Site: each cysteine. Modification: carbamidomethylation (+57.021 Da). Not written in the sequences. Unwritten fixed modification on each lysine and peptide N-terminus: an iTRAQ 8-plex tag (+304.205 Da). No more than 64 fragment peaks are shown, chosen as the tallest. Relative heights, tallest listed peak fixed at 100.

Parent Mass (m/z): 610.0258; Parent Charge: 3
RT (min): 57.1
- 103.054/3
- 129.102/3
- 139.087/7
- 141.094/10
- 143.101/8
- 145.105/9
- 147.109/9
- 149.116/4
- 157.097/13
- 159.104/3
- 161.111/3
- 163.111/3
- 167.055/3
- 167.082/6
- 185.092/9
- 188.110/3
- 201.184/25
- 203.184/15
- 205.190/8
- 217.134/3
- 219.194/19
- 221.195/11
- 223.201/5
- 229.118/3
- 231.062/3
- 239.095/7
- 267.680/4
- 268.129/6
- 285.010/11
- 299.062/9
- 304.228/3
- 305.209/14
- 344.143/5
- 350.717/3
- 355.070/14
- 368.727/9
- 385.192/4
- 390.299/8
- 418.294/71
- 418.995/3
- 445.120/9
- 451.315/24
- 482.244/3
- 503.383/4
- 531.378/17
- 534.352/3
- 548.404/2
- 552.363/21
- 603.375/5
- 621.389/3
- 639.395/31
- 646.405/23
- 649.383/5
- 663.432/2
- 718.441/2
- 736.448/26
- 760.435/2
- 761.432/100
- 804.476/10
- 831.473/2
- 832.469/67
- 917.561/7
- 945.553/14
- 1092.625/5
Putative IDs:
#1 LLDDALFPSTK | 0.99
Elemental formula: C70[13C]14H138N18[15N]2O24 | Matched intensity: 67% | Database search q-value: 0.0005 | Protein: Chromosome alignment-maintaining phosphoprotein 1 (Champ1, A6IWF8) | Protein positions: 597-607
Fragment matches:
- 103.054/3 [n/a]
- 129.102/3 [n/a]
- 139.087/7 [n/a]
- 141.094/10 [n/a]
- 143.101/8 [n/a]
- 145.105/9 [n/a]
- 147.109/9 [n/a]
- 149.116/4 [n/a]
- 157.097/13 [int(PS-CO)]
- 159.104/3 [n/a]
- 161.111/3 [n/a]
- 163.111/3 [n/a]
- 167.055/3 [n/a]
- 167.082/6 [int(PS-H2O)]
- 185.092/9 [int(PS)]
- 188.110/3 [n/a]
- 201.184/25 [n/a]
- 203.184/15 [n/a]
- 205.190/8 [n/a]
- 217.134/3 [n/a]
- 219.194/19 [n/a]
- 221.195/11 [n/a]
- 223.201/5 [n/a]
- 229.118/3 [int(LD)]
- 231.062/3 [int(DD)]
- 239.095/7 [n/a]
- 267.680/4 [y2-H2O 2+]
- 268.129/6 [n/a]
- 285.010/11 [n/a]
- 299.062/9 [n/a]
- 304.228/3 [n/a]
- 305.209/14 [whole tag]
- 344.143/5 [int(LDD)]
- 350.717/3 [n/a]
- 355.070/14 [n/a]
- 368.727/9 [y4 2+]
- 385.192/4 [n/a]
- 390.299/8 [a1]
- 418.294/71 [b1]
- 418.995/3 [n/a]
- 445.120/9 [n/a]
- 451.315/24 [y1]
- 482.244/3 [n/a]
- 503.383/4 [a2]
- 531.378/17 [b2]
- 534.352/3 [y2-H2O]
- 548.404/2 [n/a]
- 552.363/21 [y2]
- 603.375/5 [n/a]
- 621.389/3 [y3-H2O]
- 639.395/31 [y3]
- 646.405/23 [b3]
- 649.383/5 [n/a]
- 663.432/2 [n/a]
- 718.441/2 [y4-H2O]
- 736.448/26 [y4]
- 760.435/2 [n/a]
- 761.432/100 [b4]
- 804.476/10 [a5]
- 831.473/2 [n/a]
- 832.469/67 [b5]
- 917.561/7 [a6]
- 945.553/14 [b6]
- 1092.625/5 [b7]

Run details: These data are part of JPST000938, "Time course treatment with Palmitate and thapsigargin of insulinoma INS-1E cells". The sample was obtained from Rattus rattus. The peptides result from digestion with trypsin. MS2 spectra: HCD, acquired on LTQ Orbitrap Velos.